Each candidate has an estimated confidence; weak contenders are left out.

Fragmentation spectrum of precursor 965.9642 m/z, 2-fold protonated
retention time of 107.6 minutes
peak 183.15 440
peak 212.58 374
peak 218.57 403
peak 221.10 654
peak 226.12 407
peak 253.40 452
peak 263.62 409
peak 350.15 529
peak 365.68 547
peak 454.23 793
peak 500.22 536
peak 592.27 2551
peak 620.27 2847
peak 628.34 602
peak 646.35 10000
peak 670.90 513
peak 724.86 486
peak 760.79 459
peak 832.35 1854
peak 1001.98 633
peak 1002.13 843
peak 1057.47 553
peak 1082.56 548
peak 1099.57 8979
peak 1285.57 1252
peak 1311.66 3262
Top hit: (pyro)-QLEEHPDPQLDPISSSR (90%)
PTMs: cyclisation to pyroglutamate on the N-terminus
Formula: C82H127N23O31
Calculated monoisotopic mass: 1929.9068 Da
Mass error: +3.6 ppm
Source protein: SPOR domain-containing protein (CT1496, Q8KCC6)
Precursor neutral mass: 1929.914 Da
Residues the ladder does not order: Q1-E4, P6-D7, P8-Q9, L10-D11, P12-R17
Interpreted peaks: y6 (646.35); y10 (1099.57); y12 (1311.66); y13++ (724.86); b5 (620.27); b7 (832.35); b9 (1057.47); b11 (1285.57); y6-H2O (628.34); a5 (592.27); internal PQ (226.12); internal HPD (350.15); internal DPQL (454.23)

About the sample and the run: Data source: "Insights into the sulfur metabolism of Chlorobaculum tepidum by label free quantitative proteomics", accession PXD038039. The material is from Chlorobaculum tepidum TLS. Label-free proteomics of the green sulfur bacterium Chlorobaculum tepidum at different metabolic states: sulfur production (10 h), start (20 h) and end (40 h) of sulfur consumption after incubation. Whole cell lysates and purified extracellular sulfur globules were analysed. Recorded for this sample: material: whole cell lysate; time: 40 hours post incubation. Proteolysis: trypsin. MS/MS fragmentation: HCD.